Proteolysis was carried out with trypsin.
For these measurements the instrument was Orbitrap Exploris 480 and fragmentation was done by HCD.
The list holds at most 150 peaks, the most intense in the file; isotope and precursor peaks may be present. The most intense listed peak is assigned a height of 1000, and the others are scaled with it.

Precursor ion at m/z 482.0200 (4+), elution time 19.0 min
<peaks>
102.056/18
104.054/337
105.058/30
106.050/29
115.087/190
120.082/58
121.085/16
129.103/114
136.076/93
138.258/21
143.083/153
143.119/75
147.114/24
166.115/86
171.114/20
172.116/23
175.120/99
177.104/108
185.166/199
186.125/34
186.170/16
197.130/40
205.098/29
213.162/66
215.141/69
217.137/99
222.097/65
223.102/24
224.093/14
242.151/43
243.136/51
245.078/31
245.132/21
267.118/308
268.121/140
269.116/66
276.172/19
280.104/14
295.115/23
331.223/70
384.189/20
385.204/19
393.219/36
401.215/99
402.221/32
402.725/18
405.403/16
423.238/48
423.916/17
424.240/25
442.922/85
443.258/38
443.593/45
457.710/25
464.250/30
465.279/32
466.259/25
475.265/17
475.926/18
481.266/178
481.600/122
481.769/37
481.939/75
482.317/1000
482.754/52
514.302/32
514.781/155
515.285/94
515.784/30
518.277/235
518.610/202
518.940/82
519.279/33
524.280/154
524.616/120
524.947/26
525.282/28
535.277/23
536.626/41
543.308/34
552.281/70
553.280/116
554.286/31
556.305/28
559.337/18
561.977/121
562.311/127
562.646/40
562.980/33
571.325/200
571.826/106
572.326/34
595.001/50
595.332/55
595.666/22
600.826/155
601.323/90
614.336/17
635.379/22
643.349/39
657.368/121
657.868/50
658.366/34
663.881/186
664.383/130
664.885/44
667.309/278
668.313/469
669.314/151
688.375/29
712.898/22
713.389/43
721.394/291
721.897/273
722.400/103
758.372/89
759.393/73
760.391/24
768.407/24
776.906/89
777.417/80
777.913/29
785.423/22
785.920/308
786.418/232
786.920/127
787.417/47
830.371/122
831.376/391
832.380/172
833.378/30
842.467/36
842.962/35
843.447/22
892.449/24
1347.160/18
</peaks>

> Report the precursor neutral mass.
1924.051 Da. Working: subtract the proton mass 1.00728 from the m/z, then multiply by 4.

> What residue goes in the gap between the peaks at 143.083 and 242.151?
That is a gap of 99.068, so it matches valine (V) (residue mass 99.068).

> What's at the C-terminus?
R, that is, arginine.

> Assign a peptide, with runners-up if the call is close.
AAVIEN(deam)GKITAAPELDRR
Match probability: 99%
Other contenders: none found

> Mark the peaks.
102.056 [immonium E]; 115.087 [a2]; 143.083 [b2]; 166.115 [y2(2+)]; 175.120 [y1]; 242.151 [b3]; 331.223 [y2]; 393.219 [y6(2+)]; 423.916 [y11(3+)]; 442.922 [y12(3+)]; 443.258 [y12(3+) iso1]; 443.593 [y12(3+) iso2]; 464.250 [y8(2+)]; 514.781 [y9(2+)]; 515.285 [y9(2+) iso1]; 515.784 [y9(2+) iso2]; 524.280 [y14(3+)]; 524.616 [y14(3+) iso1]; 524.947 [y14(3+) iso2]; 525.282 [y14(3+) iso3]; 559.337 [y4]; 561.977 [y15(3+)]; 562.311 [y15(3+) iso1]; 562.646 [y15(3+) iso2]; 562.980 [y15(3+) iso3]; 571.325 [y10(2+)]; 571.826 [y10(2+) iso1]; 572.326 [y10(2+) iso2]; 595.001 [y16(3+)]; 595.332 [y16(3+) iso1]; 595.666 [y16(3+) iso2]; 635.379 [y11(2+)]; 663.881 [y12(2+)]; 664.383 [y12(2+) iso1]; 664.885 [y12(2+) iso2]; 688.375 [y5]; 721.394 [y13(2+)]; 721.897 [y13(2+) iso1]; 722.400 [y13(2+) iso2]; 768.407 [y6-NH3]; 776.906 [y14-H2O(2+)]; 785.423 [y6]; 785.920 [y14(2+)]; 786.418 [y14(2+) iso1]; 786.920 [y14(2+) iso2]; 787.417 [y14(2+) iso3]; 842.467 [y15(2+)]; 842.962 [y15(2+) iso1]

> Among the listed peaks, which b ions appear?
b2 and b3.